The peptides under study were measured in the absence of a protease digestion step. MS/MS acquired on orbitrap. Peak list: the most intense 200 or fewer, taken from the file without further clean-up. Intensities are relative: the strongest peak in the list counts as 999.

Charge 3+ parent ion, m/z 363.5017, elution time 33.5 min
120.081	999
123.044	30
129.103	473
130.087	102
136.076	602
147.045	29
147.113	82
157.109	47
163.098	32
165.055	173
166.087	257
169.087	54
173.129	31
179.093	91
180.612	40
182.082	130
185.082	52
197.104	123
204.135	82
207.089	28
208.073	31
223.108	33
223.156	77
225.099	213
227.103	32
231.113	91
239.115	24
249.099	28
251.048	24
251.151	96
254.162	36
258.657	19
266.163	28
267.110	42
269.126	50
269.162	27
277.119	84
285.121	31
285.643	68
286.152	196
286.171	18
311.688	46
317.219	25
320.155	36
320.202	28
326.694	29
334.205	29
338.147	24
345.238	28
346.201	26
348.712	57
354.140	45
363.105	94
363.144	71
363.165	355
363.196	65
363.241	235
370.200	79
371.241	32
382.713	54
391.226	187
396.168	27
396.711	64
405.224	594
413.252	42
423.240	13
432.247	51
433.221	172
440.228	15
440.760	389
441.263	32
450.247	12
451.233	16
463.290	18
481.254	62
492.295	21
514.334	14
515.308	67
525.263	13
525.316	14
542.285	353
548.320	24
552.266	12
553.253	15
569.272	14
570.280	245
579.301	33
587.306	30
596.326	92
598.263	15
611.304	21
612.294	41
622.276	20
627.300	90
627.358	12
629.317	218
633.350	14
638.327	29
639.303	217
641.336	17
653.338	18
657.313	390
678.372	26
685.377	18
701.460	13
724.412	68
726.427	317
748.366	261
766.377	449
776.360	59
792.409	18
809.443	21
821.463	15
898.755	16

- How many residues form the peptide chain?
  8 amino acid residues.

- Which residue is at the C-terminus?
  It is phenylalanine (F).

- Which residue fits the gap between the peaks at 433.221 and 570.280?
  The match is histidine (H): gap 137.059, residue mass 137.059.

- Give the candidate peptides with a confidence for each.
  REFHSHEF [99%]

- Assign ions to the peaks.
  120.081 F immonium
166.087 y1
269.126 b2-17
277.119 y2-18
285.643 b4^2
286.152 b2
320.155 b5-18^2
354.140 int. SHE
405.224 a3
433.221 b3
542.285 a4
552.266 b4-18
553.253 b4-17
570.280 b4
629.317 a5
639.303 b5-18
657.313 b5
776.360 b6-18

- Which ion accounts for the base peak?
  The ion F immonium gives the peak at m/z 120.081; it corresponds to the immonium ion of phenylalanine.